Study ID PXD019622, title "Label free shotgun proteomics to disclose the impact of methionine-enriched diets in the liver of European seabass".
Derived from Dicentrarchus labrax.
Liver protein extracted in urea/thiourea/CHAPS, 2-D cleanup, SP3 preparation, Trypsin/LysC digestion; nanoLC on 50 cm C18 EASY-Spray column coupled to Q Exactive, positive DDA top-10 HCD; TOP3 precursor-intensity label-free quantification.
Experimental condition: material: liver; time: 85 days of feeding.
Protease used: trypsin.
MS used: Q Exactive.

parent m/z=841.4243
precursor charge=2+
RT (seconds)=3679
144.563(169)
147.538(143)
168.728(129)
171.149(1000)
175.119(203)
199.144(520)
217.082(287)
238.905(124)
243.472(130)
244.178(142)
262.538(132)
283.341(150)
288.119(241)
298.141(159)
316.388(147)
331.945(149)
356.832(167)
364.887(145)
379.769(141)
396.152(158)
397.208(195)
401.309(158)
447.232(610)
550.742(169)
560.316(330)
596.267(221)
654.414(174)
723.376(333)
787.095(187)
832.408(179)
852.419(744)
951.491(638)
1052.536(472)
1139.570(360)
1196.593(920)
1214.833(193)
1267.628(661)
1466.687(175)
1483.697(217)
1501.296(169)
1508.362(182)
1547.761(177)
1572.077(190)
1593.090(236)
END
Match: VVSEAGSTVEYLGTNR, almost certain
Monoisotopic mass: 1680.8319 Da
Error: +1.3 ppm
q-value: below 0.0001
Fragment ions: 171.15 a2 | 1196.59 y11 | 852.42 y7 | 1267.63 y12 | 951.49 y8 | 447.23 y4 | 199.14 b2 | 1052.54 y9 | 1139.57 y10 | 723.38 y6 | 560.32 y5 | 217.08 int(SE) | 288.12 int(SEA) | 1483.70 y14 | 175.12 y1 | 397.21 b4-H2O | 1466.69 y14-NH3